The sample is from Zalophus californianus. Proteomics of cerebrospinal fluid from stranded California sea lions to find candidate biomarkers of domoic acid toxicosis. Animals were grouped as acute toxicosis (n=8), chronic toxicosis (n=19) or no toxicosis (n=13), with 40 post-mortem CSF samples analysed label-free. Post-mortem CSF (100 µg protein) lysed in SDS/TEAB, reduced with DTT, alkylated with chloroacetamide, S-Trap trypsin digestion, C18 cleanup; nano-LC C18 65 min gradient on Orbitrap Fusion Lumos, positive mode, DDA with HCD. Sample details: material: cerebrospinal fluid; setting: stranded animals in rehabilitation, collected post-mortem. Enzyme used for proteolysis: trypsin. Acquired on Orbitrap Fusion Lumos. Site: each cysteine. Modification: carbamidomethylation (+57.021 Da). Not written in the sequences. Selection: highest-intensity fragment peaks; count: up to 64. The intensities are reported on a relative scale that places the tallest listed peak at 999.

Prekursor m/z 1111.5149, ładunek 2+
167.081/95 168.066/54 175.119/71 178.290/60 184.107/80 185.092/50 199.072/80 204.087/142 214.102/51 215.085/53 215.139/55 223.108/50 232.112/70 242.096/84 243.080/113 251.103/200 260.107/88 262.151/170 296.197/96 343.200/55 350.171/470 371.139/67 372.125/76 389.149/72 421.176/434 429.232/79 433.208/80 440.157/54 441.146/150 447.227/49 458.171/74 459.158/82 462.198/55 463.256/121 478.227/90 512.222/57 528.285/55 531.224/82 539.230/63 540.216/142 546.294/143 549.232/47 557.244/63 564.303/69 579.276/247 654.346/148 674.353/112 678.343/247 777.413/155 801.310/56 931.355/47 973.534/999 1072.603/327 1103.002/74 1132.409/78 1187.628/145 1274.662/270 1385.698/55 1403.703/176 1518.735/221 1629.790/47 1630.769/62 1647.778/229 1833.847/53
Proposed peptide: QMESVEDESDVPVVVTSESR
Confidence: firm
Other possibilities: nothing close
Theoretical neutral mass: 2221.0056 Da
Error: +4.3 ppm
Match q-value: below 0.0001
Source protein: Ankyrin-2 isoform X1 (ANK2, A0A6P9FIP4)
Taxon: Zalophus californianus
Residues the ladder does not order: Q1-M2, S4-V5, P12-V13, S17-E18
Ion assignments: 175.12: y1; 262.15: y2; 478.23: y4; 579.28: y5; 678.34: y6; 777.41: y7; 973.53: y9; 1072.60: y10; 1187.63: y11; 1274.66: y12; 1403.70: y13; 1518.74: y14; 1647.78: y15; 260.11: b2; 389.15: b3; 1385.70: y13-18; 242.10: b2-18; 243.08: b2-17; 371.14: b3-18; 372.13: b3-17; 458.17: b4-18; 459.16: b4-17; 557.24: b5-18; 801.31: b7-18; 1132.41: b10-18; 232.11: a2; 1103.00: parent-17^2; 296.20: internal VPV